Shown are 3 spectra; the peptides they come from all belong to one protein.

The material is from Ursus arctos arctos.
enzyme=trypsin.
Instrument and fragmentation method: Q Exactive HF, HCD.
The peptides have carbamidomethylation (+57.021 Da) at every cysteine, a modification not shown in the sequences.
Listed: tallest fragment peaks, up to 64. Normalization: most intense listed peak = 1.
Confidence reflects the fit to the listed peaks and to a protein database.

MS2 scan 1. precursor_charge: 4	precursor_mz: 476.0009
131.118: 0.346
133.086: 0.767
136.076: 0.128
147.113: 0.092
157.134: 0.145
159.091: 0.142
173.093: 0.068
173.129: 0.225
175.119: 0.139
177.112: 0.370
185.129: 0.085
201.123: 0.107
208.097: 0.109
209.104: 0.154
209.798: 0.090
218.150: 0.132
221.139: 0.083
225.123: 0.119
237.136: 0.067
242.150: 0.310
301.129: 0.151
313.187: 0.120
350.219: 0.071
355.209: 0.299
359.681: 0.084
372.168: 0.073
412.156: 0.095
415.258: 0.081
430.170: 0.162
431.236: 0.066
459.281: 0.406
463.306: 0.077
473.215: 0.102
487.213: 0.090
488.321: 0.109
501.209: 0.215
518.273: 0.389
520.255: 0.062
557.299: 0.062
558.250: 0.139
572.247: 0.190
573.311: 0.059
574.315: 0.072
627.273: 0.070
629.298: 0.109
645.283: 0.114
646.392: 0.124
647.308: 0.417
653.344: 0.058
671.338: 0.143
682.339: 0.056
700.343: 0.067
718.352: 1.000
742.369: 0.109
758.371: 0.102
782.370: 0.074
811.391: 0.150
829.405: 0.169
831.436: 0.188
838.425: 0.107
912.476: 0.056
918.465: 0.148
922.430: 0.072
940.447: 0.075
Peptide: LQALKEDGGASLAEYHAK
Match probability: 99%
Annotation:
y1	147.113
y2	218.150
y3	355.209
y4	518.273
y6	718.352
y6++	359.681
y7	831.436
y8	918.465
b2	242.150
b3	313.187
b9	912.476
y2-NH3	201.123
y5-H2O	629.298
y6-H2O	700.343
b2-NH3	225.123
b8-NH3	838.425
internal-YHA	372.168
internal-EYH	430.170
internal-AEYH	501.209
Y immonium	136.076

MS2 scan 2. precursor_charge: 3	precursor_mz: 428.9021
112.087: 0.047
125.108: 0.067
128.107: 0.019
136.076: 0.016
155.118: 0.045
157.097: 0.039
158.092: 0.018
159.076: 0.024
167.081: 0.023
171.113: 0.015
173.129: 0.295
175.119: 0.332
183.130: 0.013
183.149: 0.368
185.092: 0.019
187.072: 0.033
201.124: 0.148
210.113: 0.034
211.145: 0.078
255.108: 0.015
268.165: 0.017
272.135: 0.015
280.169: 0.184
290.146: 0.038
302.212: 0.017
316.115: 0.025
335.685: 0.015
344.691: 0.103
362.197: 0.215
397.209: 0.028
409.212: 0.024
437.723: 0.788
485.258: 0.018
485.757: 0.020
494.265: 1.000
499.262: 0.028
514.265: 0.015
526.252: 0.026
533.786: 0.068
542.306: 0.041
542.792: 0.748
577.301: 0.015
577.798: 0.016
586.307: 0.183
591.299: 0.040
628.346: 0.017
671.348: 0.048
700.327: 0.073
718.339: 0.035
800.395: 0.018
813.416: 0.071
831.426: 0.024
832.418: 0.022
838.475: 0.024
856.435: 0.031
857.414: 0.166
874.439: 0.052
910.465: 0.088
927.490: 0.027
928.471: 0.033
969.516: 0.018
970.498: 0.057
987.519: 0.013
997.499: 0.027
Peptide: LSPLGEELRDR
Match probability: 99%
Annotation:
y1	175.119
y2	290.146
y4++	280.169
y5++	344.691
y6++	409.212
y7	874.439
y7++	437.723
y8	987.519
y8++	494.265
y9++	542.792
y9+++	362.197
y10++	586.307
b2	201.124
y1-NH3	158.092
y2-H2O	272.135
y4-NH3	542.306
y5-NH3	671.348
y5-H2O++	335.685
y6-NH3	800.395
y7-H2O	856.435
y7-NH3	857.414
y8-H2O	969.516
y8-NH3	970.498
y8-H2O++	485.258
y8-NH3++	485.757
y9-H2O++	533.786
y10-H2O++	577.301
y10-NH3++	577.798
a2	173.129
internal-SP-CO	157.097
internal-GE-CO	159.076
internal-SP-H2O	167.081
internal-LG	171.113
internal-PL-CO	183.149
internal-SP	185.092
internal-GE	187.072
internal-PL	211.145
internal-PLG	268.165
internal-GEE	316.115
internal-PLGE	397.209
internal-ELRD	514.265
internal-PLGEE	526.252
R-NH3 immonium	112.087

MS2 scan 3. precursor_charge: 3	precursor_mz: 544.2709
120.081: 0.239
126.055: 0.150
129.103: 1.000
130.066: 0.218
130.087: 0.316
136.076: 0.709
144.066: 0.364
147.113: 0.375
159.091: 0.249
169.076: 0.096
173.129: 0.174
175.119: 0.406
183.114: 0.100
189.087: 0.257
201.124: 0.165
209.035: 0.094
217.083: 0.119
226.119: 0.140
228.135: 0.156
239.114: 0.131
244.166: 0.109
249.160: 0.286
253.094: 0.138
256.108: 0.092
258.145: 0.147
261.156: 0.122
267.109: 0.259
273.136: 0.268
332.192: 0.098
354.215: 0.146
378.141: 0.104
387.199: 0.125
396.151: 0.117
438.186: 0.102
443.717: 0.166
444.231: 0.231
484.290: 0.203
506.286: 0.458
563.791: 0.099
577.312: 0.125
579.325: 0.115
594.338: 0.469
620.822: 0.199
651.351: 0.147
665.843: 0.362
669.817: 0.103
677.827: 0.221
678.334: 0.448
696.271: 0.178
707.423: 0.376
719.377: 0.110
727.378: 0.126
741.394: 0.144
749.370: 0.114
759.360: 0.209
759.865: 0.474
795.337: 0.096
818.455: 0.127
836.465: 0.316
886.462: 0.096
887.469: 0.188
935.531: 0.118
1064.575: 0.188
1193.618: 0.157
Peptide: NWHEEVELYRQK
Match probability: 99%
Annotation:
y1	147.113
y4	594.338
y5	707.423
y5++	354.215
y6	836.465
y7	935.531
y8	1064.575
y9	1193.618
y10++	665.843
y10+++	444.231
b3	438.186
b5	696.271
b6	795.337
y1-H2O	129.103
y1-NH3	130.087
y2-NH3	258.145
y4-NH3	577.312
y6-H2O	818.455
b10-H2O++	669.817
a2	273.136
internal-HEE-H2O	378.141
internal-HEE	396.151
Y immonium	136.076
W immonium	159.091

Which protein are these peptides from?
Apolipoprotein A-I (APOA1, A0A452S0P0, Ursus americanus).

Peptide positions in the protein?
NWHEEVELYRQK (130-141), LSPLGEELRDR (164-174), LQALKEDGGASLAEYHAK (201-218).

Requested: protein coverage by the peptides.
15%, that is 41 of 266 residues.